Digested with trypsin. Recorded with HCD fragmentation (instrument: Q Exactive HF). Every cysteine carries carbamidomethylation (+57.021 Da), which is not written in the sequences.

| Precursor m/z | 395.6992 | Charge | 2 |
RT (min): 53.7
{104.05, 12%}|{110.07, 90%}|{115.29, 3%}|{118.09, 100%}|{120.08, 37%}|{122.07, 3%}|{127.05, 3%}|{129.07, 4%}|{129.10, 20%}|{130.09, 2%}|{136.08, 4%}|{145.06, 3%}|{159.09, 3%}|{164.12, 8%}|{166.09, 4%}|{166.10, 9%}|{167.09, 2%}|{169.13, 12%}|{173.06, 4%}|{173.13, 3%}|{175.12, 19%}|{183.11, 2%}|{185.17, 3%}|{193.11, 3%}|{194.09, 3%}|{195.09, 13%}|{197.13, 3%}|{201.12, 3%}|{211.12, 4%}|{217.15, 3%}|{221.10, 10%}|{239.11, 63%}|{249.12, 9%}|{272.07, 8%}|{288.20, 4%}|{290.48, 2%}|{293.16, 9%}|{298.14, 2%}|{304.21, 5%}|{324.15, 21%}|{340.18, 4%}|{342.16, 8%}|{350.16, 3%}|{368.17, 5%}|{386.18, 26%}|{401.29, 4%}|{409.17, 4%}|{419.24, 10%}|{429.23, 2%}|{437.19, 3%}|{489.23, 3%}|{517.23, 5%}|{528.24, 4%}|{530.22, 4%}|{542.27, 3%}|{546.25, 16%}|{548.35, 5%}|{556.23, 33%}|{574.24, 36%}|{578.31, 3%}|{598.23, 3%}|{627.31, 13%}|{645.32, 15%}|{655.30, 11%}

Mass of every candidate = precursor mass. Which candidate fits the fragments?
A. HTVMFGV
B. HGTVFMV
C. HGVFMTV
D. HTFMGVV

Option D: HTFMGVV.

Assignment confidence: 0.95
Matched peaks:
* 104.05 = immonium M
* 110.07 = immonium H
* 118.09 = y_1
* 120.08 = immonium F
* 211.12 = a_2
* 217.15 = y_2
* 221.10 = b_2-18
* 239.11 = b_2
* 249.12 = internal TF
* 368.17 = b_3-18
* 386.18 = b_3
* 437.19 = internal TFMG
* 489.23 = a_4
* 517.23 = b_4
* 546.25 = a_5
* 556.23 = b_5-18
* 574.24 = b_5
* 655.30 = b_6-18